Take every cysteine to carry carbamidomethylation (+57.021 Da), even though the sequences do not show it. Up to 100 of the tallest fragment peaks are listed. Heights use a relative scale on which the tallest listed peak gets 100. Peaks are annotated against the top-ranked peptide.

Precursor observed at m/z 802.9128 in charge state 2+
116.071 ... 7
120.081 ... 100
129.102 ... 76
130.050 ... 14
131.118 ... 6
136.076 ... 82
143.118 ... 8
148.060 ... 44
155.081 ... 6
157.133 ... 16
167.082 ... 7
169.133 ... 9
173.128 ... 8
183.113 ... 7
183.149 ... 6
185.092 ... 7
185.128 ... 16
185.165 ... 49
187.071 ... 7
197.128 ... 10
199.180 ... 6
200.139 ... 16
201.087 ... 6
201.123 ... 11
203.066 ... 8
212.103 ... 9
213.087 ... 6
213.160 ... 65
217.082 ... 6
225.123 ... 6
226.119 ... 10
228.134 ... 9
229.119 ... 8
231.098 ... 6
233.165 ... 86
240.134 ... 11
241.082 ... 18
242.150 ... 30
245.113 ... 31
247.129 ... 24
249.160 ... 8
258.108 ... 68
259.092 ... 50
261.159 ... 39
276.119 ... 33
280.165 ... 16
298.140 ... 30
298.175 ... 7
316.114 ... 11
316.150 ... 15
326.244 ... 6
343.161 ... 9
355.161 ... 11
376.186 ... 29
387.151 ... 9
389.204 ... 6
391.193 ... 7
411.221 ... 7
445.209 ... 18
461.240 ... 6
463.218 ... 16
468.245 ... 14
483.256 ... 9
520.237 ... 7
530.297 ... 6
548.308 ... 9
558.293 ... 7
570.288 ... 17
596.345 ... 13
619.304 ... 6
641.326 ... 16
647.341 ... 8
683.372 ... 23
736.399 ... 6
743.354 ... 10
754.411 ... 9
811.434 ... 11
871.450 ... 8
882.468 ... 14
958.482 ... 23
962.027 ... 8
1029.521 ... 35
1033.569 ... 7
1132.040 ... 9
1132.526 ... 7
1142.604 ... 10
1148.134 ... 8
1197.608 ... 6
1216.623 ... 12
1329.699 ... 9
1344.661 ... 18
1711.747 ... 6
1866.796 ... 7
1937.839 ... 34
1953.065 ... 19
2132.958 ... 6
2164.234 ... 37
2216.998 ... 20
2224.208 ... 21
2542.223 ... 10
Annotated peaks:
imm. F: 120.081
a2+: 233.165
y2-H2O+: 258.108
y2-NH3+: 259.092
y1+: 148.060
b2+: 261.159
y10+: 1029.521
y2+: 276.119
int PEA: 298.140
b3+: 376.186
y9+: 958.482
b4-H2O+: 445.209
y13+: 1344.661
b4+: 463.218
int LDS: 316.150
y1-H2O+: 130.050
b12+: 1216.623
int GPEA: 355.161
y7+: 743.354
y11+: 1142.604
b13+: 1329.699
y8+: 871.450
b6+: 647.341
b5-H2O+: 558.293
int PEAL: 411.221
y3+: 389.204
Best candidate: FLDSLASKGPEALQE
Match probability: 99%
Error: +1.1 ppm | Explained intensity: 40% | Bond coverage: 10 of 14 | Source protein: Transcriptional regulator QRICH1 (QRICH1, Q2TAL8) | Taxon: Homo sapiens | Observed mass: 1603.811 Da

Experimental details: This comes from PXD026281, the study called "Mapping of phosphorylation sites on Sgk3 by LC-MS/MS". The sample was prepared from Homo sapiens. The study maps phosphorylation sites on recombinant human Sgk3 kinase purified from two expression hosts, insect Sf9 cells and human HEK 293T cells, to check stimulation loop, turn motif and hydrophobic motif phosphorylation. Each purified protein was digested with GluC and analysed by LC-MS/MS. Recorded for this sample: strain: HEK 293T cells (expression host); material: purified recombinant Sgk3 protein; extract: GluC digest. Digestion was done with Glu-C. Acquisition instrument: Q Exactive. Note that fragments of known charge are reported as if singly charged.